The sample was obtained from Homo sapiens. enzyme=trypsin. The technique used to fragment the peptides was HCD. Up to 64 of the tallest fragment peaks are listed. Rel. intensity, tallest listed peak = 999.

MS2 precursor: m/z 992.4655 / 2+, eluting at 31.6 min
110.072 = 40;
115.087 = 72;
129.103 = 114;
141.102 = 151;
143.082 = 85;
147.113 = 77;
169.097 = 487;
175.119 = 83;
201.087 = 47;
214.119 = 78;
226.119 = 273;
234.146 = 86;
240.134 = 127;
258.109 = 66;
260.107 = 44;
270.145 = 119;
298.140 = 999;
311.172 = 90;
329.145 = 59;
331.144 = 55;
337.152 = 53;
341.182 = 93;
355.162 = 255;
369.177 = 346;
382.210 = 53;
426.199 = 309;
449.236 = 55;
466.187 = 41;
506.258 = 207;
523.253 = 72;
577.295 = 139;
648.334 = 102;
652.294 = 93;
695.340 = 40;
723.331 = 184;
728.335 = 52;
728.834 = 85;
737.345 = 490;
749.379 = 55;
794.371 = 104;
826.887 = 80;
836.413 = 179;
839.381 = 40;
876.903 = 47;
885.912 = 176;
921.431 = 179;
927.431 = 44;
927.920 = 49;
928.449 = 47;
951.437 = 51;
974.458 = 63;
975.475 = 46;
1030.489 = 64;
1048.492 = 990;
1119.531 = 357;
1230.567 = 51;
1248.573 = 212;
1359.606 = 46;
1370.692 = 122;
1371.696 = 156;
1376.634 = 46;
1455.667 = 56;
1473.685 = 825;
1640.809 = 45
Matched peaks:
m/z 147.113: y1 +K
m/z 234.146: y2 +S
m/z 449.236: y5 +GSA
m/z 506.258: y6 +G
m/z 577.295: y7 +A
m/z 648.334: y8 +A
m/z 749.379: y9 +T
m/z 836.413: y10 +S
m/z 951.437: y11 +D
m/z 1048.492: y12 +P
m/z 1119.531: y13 +A
m/z 1248.573: y14 +E
m/z 1376.634: y15 +Q
m/z 1473.685: y16 +P
m/z 737.345: y16^2
m/z 885.912: y19^2 +PAE
m/z 921.431: y20^2 +A
m/z 143.082: b1 +(+43.01)-V
m/z 214.119: b2 +A
m/z 311.172: b3 +P
m/z 382.210: b4 +A
m/z 129.103: y1-H2O
m/z 1030.489: y12-H2O
m/z 1230.567: y14-H2O
m/z 1359.606: y15-NH3
m/z 1455.667: y16-H2O
m/z 728.335: y16-H2O^2
m/z 728.834: y16-NH3^2
m/z 876.903: y19-H2O^2
m/z 115.087: a1
m/z 141.102: internal-AP-CO
m/z 169.097: internal-AP
m/z 201.087: internal-AE
m/z 226.119: internal-PQ
m/z 240.134: internal-APA
m/z 258.109: internal-QE
m/z 298.140: internal-PAE
m/z 329.145: internal-QEA
m/z 337.152: internal-EPQ-H2O
m/z 355.162: internal-EPQ
m/z 369.177: internal-APAE
m/z 426.199: internal-AEPQ
m/z 523.253: internal-PAEPQ
m/z 652.294: internal-PAEPQE
ID: (+43.01)-VAPAEPQEAPDSTAAGGSASK - 0.99
PTMs: carbamylation on the N-terminus; Molecular formula: C81H130N24O34; Calculated mass: 1982.9181 Da; Precursor error: -0.8 ppm; Share of listed intensity explained: 85%; Bond coverage: 18 of 20; Precursor neutral mass: 1982.916 Da